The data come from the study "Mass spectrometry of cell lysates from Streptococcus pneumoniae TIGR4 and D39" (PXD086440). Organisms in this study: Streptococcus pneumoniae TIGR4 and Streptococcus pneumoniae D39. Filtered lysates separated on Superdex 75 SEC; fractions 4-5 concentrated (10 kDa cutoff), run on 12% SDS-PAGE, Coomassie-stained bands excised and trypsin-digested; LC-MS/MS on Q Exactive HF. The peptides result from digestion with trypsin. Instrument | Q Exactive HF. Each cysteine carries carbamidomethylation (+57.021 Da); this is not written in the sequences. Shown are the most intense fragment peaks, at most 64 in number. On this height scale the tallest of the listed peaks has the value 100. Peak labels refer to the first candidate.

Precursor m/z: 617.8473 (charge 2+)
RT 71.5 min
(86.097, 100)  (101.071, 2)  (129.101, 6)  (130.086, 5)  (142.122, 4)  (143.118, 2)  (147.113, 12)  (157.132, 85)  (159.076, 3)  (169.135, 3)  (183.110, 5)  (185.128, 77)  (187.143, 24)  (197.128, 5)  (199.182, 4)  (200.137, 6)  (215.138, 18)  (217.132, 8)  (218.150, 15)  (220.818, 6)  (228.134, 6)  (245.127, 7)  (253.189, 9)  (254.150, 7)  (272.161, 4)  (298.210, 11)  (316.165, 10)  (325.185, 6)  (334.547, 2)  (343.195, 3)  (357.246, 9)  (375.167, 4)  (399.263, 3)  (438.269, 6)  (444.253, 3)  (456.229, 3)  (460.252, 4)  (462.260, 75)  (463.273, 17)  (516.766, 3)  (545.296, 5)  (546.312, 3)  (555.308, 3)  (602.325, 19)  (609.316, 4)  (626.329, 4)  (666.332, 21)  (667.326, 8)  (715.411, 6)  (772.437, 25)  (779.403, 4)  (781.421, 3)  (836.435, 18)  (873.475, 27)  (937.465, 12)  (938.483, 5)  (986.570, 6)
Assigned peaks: {"147.11": "y1 +K", "218.15": "y2 +A", "609.32": "y5 +M(+15.99)PF", "666.33": "y6 +G", "779.40": "y7 +L", "836.44": "y8 +G", "937.47": "y9 +T", "185.13": "b2 +AL", "298.21": "b3 +L", "399.26": "b4 +T", "129.10": "y1-H2O", "130.09": "y1-NH3", "602.33": "y6-CH4SO", "715.41": "y7-CH4SO", "772.44": "y8-CH4SO", "986.57": "y10-CH4SO", "438.27": "b5-H2O", "157.13": "a2", "159.08": "int TG", "187.14": "int LT-CO", "197.13": "int LT-H2O", "215.14": "int LT", "217.13": "int PF-CO", "228.13": "int GLG", "245.13": "int PF", "254.15": "int LTG-H2O", "272.16": "int LTG", "316.17": "int PFA", "375.17": "int GLGM(+15.99)", "86.10": "L/I immonium"}
Suggested sequence: ALLTGLGM(+15.99)PFAK (99%)
PTMs: oxidation on M8; Chemical formula: C57H95N13O15S; Monoisotopic mass: 1233.6791 Da; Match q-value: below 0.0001; Protein match: Large ribosomal subunit protein uL5 (rplE, Q04MM4); Location: 169-180; Precursor neutral mass: 1233.680 Da; Stretches of unproven order: A1-L2, M8-F10